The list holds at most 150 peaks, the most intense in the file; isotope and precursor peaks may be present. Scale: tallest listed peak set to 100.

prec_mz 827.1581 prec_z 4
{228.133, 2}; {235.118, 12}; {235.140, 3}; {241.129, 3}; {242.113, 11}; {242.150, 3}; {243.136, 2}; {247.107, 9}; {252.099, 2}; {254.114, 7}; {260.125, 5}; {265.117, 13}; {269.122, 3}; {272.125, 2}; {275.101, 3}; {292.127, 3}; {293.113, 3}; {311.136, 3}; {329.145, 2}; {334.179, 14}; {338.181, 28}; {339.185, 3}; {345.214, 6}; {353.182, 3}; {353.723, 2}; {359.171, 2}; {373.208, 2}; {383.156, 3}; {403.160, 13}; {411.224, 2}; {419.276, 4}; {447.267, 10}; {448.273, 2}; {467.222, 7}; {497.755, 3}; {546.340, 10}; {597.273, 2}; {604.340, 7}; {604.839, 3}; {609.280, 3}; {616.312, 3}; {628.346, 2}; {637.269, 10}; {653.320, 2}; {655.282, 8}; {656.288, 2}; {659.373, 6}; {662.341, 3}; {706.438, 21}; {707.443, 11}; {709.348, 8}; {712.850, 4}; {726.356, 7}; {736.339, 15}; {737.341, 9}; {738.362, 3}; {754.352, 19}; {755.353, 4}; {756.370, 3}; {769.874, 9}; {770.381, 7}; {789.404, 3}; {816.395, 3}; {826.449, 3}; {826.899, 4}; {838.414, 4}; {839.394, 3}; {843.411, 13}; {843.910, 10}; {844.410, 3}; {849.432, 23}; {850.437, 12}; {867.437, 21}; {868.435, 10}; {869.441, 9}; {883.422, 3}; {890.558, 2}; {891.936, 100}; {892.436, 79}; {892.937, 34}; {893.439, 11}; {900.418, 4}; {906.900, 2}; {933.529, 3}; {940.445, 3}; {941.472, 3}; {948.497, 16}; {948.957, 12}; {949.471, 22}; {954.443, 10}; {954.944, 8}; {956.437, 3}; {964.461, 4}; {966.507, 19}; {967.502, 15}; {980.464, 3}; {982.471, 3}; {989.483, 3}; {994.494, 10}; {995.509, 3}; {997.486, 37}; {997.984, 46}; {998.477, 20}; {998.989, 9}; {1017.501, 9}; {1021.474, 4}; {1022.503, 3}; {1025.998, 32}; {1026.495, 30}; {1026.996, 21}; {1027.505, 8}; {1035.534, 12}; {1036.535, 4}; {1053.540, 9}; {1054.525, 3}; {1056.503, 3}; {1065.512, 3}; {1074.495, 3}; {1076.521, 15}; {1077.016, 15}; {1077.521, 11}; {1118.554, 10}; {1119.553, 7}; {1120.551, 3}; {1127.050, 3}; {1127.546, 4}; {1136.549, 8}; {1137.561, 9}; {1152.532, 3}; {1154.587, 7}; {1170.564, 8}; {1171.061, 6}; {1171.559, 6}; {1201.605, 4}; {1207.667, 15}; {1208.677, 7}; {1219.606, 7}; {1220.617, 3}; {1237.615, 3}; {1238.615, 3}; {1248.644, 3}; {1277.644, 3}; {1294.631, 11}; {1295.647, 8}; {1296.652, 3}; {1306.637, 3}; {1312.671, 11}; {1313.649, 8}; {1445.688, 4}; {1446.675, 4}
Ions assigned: 235.12 [int PH] | 242.11 [int TTG-H2O] | 243.14 [int EL] | 260.13 [int TTG] | 265.12 [a2] | 269.12 [int GPN] | 275.10 [b2-H2O] | 292.13 [int YQ] | 293.11 [b2] | 338.18 [y2] | 339.19 [y2 iso1] | 359.17 [int NPF] | 403.16 [b3-H2O] | 467.22 [y3] | 497.76 [y7++] | 546.34 [int PHVIV] | 597.27 [y9-NH3++] | 637.27 [b5-H2O] | 653.32 [y10-H2O++] | 655.28 [b5] | 656.29 [b5 iso1] | 662.34 [y10++] | 709.35 [y5] | 712.85 [y11++] | 726.36 [a6] | 736.34 [b6-H2O] | 737.34 [b6-H2O iso1] | 754.35 [b6] | 755.35 [b6 iso1] | 769.87 [y12++] | 770.38 [y12++ iso1] | 843.41 [y13++] | 843.91 [y13++ iso1] | 844.41 [y13++ iso2] | 849.43 [b7-H2O] | 850.44 [b7-H2O iso1] | 867.44 [b7] | 868.44 [b7 iso1] | 869.44 [b7 iso2] | 883.42 [y14-NH3++] | 891.94 [y14++] | 892.44 [y14++ iso1] | 892.94 [y14++ iso2] | 893.44 [y14++ iso3] | 940.45 [y15-NH3++] | 941.47 [b17++] | 948.50 [b8-H2O] | 948.96 [y15++] | 949.47 [b8-NH3] | 966.51 [b8] | 967.50 [b8 iso1] | 994.49 [y7] | 997.49 [y16++] | 997.98 [y16++ iso1] | 998.48 [y16++ iso2] | 1017.50 [y17-NH3++] | 1026.00 [y17++] | 1026.50 [y17++ iso1] | 1027.00 [y17++ iso2] | 1027.51 [y17++ iso3] | 1035.53 [b9-H2O] | 1036.54 [b9-H2O iso1] | 1053.54 [b9] | 1076.52 [y18++] | 1077.02 [y18++ iso1] | 1077.52 [y18++ iso2] | 1127.05 [y19++] | 1127.55 [y19++ iso1] | 1137.56 [b10-NH3] | 1154.59 [b10] | 1170.56 [y20++] | 1171.06 [y20++ iso1] | 1171.56 [y20++ iso2] | 1237.62 [b11-H2O] | 1238.62 [b11-NH3] | 1294.63 [b12-H2O] | 1306.64 [y10-NH3] | 1312.67 [b12]
Peptide call: EYQPHVIVSTTGPNPFNTLTDRELEEYR
Probability correct: 99%
Mods: none
Theoretical neutral mass: 3304.6000 Da
Precursor mass error: +1.0 ppm
Matched intensity: 75%
Bond coverage: 19 of 27
Source protein: Alpha-adducin (Add1, Q9QYC0)
Species: Mus musculus

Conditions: The sample comes from Mus musculus. Recorded for this sample: material: whole brain lysate immunoprecipitate; treatment: anti-Gαo IP, GDP; dose: 100 µM nucleotide; extract: gel plug in-gel tryptic digest. Protease: trypsin. For these measurements the instrument was Q Exactive Plus.